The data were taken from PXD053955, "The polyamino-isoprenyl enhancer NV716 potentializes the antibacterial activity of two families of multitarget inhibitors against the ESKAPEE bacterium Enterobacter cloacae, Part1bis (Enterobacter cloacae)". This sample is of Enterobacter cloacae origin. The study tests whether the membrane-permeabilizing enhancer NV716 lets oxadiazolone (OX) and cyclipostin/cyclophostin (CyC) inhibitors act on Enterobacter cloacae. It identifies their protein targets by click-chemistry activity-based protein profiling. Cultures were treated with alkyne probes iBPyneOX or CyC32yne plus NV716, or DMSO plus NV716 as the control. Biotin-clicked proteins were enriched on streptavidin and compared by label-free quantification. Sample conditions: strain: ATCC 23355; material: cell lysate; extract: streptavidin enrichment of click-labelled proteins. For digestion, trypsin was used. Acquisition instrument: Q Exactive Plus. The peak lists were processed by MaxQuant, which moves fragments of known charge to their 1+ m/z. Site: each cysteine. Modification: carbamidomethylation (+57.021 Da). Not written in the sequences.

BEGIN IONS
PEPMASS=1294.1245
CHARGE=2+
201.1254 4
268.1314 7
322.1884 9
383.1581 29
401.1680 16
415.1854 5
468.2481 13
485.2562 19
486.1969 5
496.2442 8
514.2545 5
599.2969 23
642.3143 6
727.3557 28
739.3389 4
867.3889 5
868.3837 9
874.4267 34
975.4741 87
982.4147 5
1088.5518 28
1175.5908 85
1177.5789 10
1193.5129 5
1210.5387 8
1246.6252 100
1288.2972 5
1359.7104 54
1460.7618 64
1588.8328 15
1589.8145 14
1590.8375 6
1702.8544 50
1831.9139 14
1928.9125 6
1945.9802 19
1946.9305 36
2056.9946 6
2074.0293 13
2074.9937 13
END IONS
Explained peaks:
* 322.1884 = y2
* 485.2562 = y3
* 599.2969 = y4
* 727.3557 = y5
* 874.4267 = y6
* 975.4741 = y7
* 1088.5518 = y8
* 1175.5908 = y9
* 1246.6252 = y10
* 1359.7104 = y11
* 1460.7618 = y12
* 1588.8328 = y13
* 1702.8544 = y14
* 1831.9139 = y15
* 2074.0293 = y17
* 401.1680 = b4
* 514.2545 = b5
* 642.3143 = b6
* 1928.9125 = y16-NH3
* 2056.9946 = y17-NH3
* 268.1314 = b3-H2O
* 383.1581 = b4-H2O
* 496.2442 = b5-H2O
* 739.3389 = b7-NH3
* 867.3889 = b8-H2O
* 868.3837 = b8-NH3
* 982.4147 = b9-NH3
* 1210.5387 = b11-H2O
* 201.1254 = int(SI)
* 486.1969 = int(QNEN)
Putative peptide: EGVDIQNENQTLASITFQNYFR
Reliability: 99%
Modified residues: none; Formula: C113H171N31O39; Mass error: -0.2 ppm; Explained intensity: 86%; Bond coverage: 17 of 21; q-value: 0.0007; Organism: Enterobacter cloacae; Neutral mass: 2586.234 Da